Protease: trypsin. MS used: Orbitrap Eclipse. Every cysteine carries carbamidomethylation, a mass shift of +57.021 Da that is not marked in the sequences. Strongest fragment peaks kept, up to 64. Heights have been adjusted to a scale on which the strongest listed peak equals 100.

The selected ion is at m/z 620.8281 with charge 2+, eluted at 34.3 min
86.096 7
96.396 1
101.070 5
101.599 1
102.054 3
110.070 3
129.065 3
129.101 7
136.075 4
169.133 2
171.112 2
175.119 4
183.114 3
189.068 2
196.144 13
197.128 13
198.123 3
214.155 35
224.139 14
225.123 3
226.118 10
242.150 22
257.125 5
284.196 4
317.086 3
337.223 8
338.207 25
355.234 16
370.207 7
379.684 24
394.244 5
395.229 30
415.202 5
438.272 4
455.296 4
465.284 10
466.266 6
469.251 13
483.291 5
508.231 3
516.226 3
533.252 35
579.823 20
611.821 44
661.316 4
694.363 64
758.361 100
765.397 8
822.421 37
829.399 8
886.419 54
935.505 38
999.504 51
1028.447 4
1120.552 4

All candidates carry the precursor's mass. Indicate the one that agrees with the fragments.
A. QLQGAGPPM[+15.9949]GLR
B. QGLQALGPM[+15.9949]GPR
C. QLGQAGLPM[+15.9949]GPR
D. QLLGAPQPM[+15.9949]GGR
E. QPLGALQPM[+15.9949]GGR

Candidate D. The b and y ions that match come to 4 for A, 1 for B, 3 for C, 11 for D and 4 for E.

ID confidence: 0.99
Fragment annotation:
758.361 → y7
694.363 → y7-CH4SO
886.419 → y9
999.504 → y10
611.821 → p-H2O++
935.505 → y10-CH4SO
822.421 → y9-CH4SO
533.252 → y5
214.155 → a2
395.229 → b4-NH3
338.207 → b3-NH3
379.684 → y7++
242.150 → b2
355.234 → b3
224.139 → b2-H2O
469.251 → y5-CH4SO
226.118 → internal PQ
465.284 → b5-H2O
765.397 → y8-CH4SO
829.399 → y8
337.223 → b3-H2O
86.096 → imm(L/I)
466.266 → b5-NH3
415.202 → y8++
483.291 → b5
101.070 → a1
394.244 → b4-H2O
175.119 → y1
455.296 → a5
284.196 → internal LLG
516.226 → y5-NH3
225.123 → b2-NH3
198.123 → internal PQ-CO
129.065 → internal GA
171.112 → internal LG